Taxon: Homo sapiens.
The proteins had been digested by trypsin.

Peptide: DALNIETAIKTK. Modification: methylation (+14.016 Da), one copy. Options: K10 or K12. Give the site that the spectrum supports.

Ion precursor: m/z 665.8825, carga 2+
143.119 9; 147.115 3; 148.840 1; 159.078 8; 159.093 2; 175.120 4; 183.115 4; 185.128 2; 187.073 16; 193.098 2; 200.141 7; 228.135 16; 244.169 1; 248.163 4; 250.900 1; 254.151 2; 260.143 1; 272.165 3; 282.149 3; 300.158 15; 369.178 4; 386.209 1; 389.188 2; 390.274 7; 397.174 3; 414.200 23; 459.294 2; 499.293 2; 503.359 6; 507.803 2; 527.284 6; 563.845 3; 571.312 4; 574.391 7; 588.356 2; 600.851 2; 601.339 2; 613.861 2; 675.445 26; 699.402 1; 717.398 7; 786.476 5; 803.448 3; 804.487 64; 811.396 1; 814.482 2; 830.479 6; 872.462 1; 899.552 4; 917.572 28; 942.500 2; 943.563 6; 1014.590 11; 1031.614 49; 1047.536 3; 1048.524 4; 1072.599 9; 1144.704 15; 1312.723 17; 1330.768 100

K10 bears the modification, and the peptide is DALNIETAIK(+14.02)TK. With the modification on K10 there is a fit to y1 at 147.115 and y2 at 248.163; with it on K12 there is not.

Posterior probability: 0.85
Peak identities: 147.115 = y1; 248.163 = y2; 390.274 = y3; 503.359 = y4; 574.391 = y5; 675.445 = y6; 804.487 = y7; 917.572 = y8; 459.294 = y8^2+; 1031.614 = y9; 1144.704 = y10; 187.073 = b2; 300.158 = b3; 414.200 = b4; 527.284 = b5; 786.476 = y7-18; 899.552 = y8-18; 1014.590 = y9-17; 507.803 = y9-17^2+; 563.845 = y10-18^2+; 282.149 = b3-18; 397.174 = b4-17; 811.396 = b8-17; 159.078 = a2; 272.165 = a3; 386.209 = a4; 499.293 = a5; 1330.768 = precursor; 185.128 = internal AL; 200.141 = internal LN-28; 228.135 = internal LN; 244.169 = internal K(+14.02)T